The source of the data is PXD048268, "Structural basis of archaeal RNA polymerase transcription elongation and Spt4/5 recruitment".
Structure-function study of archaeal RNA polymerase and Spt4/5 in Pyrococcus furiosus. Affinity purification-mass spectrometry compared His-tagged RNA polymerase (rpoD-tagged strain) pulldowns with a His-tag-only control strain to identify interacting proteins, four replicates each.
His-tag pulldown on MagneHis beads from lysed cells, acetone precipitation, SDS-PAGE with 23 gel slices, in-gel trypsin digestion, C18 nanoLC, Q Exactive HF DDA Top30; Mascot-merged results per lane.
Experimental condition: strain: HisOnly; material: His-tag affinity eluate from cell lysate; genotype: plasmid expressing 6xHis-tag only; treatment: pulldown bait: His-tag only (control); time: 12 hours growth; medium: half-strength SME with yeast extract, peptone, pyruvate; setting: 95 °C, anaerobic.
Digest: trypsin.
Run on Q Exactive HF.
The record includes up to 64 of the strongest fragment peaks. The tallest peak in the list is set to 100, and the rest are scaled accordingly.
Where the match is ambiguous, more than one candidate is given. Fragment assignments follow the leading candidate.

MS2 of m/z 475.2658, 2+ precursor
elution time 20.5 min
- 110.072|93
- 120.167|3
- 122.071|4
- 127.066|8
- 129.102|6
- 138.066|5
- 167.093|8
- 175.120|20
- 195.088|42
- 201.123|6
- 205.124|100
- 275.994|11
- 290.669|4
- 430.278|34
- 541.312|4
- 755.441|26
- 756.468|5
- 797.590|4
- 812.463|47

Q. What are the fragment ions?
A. 175.120: y1 | 430.278: y4 | 755.441: y7 | 812.463: y8 | 195.088: b2 | 167.093: a2 | 110.072: imm. H

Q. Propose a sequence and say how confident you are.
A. HGPIDVGVR (99%)

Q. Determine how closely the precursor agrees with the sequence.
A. The m/z calculates to 475.2643, so the error is +3.1 ppm.

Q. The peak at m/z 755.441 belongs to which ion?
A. m/z 755.441: y7, the last 7 residues (PIDVGVR), charge 1+.

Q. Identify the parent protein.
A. Oxidoreductase (PF0276, Q8U421), residues 223 to 231.

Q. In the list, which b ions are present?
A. b2.